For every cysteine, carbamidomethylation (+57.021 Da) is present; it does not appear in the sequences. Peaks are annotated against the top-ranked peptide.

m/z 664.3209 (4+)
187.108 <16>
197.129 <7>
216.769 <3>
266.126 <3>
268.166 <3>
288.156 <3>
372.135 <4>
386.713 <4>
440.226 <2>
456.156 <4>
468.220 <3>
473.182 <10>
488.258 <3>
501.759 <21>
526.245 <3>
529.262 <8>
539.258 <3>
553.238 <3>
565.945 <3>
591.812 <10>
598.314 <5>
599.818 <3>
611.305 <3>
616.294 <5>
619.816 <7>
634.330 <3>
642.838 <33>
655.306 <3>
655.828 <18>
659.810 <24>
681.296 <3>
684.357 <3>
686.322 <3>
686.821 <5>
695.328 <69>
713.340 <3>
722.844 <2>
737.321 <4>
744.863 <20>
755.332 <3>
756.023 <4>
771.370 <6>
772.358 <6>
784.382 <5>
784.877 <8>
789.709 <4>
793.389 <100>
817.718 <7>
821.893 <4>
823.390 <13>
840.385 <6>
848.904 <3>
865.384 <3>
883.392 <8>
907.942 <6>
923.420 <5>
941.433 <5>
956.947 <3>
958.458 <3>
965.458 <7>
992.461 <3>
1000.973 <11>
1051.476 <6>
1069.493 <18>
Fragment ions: y4 at 488.258 | y7^2 at 386.713 | y9^2 at 501.759 | y11^2 at 616.294 | y12^2 at 659.810 | y13^2 at 695.328 | y14^2 at 744.863 | y15^2 at 793.389 | y15^3 at 529.262 | y17^2 at 907.942 | y18^2 at 965.458 | y19^2 at 1000.973 | y20^3 at 713.340 | y22^3 at 756.023 | y23^3 at 789.709 | y24^3 at 823.390 | b2 at 187.108 | b3 at 288.156 | b9 at 840.385 | b10 at 941.433 | b11 at 1069.493 | y6-NH3 at 684.357 | y13-H2O^2 at 686.322 | y13-NH3^2 at 686.821 | y15-H2O^2 at 784.382 | y15-NH3^2 at 784.877 | y16-NH3^2 at 848.904 | y18-NH3^2 at 956.947 | y19-NH3^2 at 992.461 | b10-H2O at 923.420 | b11-H2O at 1051.476 | b11-H2O^2 at 526.245 | int PV at 197.129 | int AGH at 266.126 | int PVA at 268.166
Assignment: SVTTAGHADTQPVASNDTEAGRAQNR [secure]
Modified residues: none; Calculated mass: 2653.2440 Da; Error: +3.9 ppm; Cleavages seen: 16 of 25; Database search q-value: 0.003; Taxon: Candidatus Nitrospira; Neutral mass: 2653.254 Da

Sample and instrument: Sample from Candidatus Nitrospira inopinata. Digestion enzyme: trypsin. Mass spectrometer Q Exactive HF, fragmentation HCD.